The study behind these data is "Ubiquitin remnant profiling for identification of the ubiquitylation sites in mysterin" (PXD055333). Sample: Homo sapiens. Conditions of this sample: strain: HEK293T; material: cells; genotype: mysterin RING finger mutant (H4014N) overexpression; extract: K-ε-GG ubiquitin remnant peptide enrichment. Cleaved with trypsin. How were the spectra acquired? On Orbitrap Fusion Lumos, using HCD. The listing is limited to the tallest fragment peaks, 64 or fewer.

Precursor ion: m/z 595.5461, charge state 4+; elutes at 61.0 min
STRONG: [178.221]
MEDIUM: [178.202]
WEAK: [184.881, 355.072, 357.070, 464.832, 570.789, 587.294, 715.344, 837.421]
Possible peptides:
1. RPDFAQQQAMQQLTFDGK[+114.0429]R: 60%
2. something unlisted: 40%
Observed mass: 2378.155 Da
Fragment ions: 587.29 [b5] | 715.34 [b6] | 837.42 [y6]